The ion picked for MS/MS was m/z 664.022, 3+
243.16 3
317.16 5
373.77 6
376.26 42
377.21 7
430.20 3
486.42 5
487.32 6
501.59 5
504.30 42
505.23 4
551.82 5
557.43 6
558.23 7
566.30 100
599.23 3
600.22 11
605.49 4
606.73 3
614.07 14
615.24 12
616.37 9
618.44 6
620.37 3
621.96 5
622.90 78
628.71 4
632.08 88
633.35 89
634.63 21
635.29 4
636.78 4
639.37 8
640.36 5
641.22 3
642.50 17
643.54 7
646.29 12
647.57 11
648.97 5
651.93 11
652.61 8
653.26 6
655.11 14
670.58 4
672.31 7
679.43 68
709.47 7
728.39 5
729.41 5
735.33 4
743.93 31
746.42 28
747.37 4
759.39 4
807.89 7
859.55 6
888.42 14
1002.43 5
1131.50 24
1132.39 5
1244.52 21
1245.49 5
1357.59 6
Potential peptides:
1. (+229.16)-DNVNSENELIEQK(+229.16) | secure, 99%
Mods: a TMT 6/10/11-plex tag on the N-terminus and a TMT 6/10/11-plex tag on K13 | Elemental formula: C78[13C]8H142N20[15N]2O31 | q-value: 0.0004 | From protein: Ubiquitin carboxyl-terminal hydrolase 9Y (USP9Y, O00507) | Protein positions: 1840-1852 | Protein's organism: Homo sapiens | Observed mass: 1989.044 Da
Explained peaks: y4++ (373.77), y1 (376.26), y1 isotope (377.21), y2-NH3 (487.32), y2 (504.30), y2 isotope (505.23), y7++ (551.82), b3 (558.23), b8++ (566.30), b9-H2O++ (614.07), b9++ (622.90), y3 (633.35), b4 (672.31), b10++ (679.43), y4-H2O (728.39), b11++ (743.93), y4 (746.42), y4 isotope (747.37), b5 (759.39), b12++ (807.89), y5 (859.55), b6 (888.42), b7 (1002.43), b8 (1131.50), b8 isotope (1132.39), b9 (1244.52), b9 isotope (1245.49), b10 (1357.59)

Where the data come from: The sample originates from Homo sapiens. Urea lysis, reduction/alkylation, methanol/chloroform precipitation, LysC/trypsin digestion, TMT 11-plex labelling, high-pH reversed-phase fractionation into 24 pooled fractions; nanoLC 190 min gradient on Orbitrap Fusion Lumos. Sample details: run type: fraction series; strain: Jurkat; material: cells; health: T-cell acute lymphoblastic leukemia cell line; time: 4 hours; tmt channels: vehicle (DMSO) x3, ALV1 1 µM, ALV2 1 µM; fraction: 2. Digestion enzyme: trypsin. These are CID spectra acquired on Orbitrap Fusion Lumos. The fragment scans are low resolution (about ±0.5 m/z).